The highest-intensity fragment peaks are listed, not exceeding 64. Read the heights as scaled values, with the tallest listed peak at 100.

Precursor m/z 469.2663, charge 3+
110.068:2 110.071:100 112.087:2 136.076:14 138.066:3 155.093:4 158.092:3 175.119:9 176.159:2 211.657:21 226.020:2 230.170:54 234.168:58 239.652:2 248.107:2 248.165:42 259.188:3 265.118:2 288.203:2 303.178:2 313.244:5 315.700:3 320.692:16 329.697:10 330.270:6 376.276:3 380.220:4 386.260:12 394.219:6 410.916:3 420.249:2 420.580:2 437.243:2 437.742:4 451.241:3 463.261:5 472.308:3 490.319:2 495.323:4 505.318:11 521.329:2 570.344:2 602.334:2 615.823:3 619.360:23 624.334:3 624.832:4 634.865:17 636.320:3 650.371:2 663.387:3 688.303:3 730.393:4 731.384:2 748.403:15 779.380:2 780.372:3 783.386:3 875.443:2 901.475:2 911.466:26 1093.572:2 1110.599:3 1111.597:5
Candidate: HK(tmt)YENK(tmt)E
Conf.: 98%
Next best: nothing close
Modifications: a TMT 6/10/11-plex tag on K2 and a TMT 6/10/11-plex tag on K6 | Precursor error: +0.3 ppm | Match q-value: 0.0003 | From protein: Cytochrome b-c1 complex subunit 9 (Uqcr10, Q8R1I1) | Location: 58-64 | Taxon: Mus musculus
Fragment ions: 110.071 (Imm-H); 136.076 (Imm-Y); 230.170 (cleaved tag); 239.652 (b2-NH3^2+); 248.165 (b2^2+); 320.692 (b3-H2O^2+); 329.697 (b3^2+); 394.219 (b4^2+); 451.241 (b5^2+); 463.261 (parent-H2O^3+); 472.308 (NK(tmt) internal); 495.323 (b2); 505.318 (y2); 521.329 (K(tmt)Y internal); 602.334 (y3-NH3); 619.360 (y3); 634.865 (y6^2+); 650.371 (K(tmt)YE internal); 730.393 (y4-H2O); 731.384 (y4-NH3); 748.403 (y4); 901.475 (b5); 911.466 (y5)

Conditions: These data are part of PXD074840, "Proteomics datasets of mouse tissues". The sample was taken from Mus musculus. Recorded for this sample: strain: C57BL/6N; sex: male and female mixed in TMT set. Cleavage enzyme: trypsin. Acquired on Orbitrap Exploris 240 with HCD.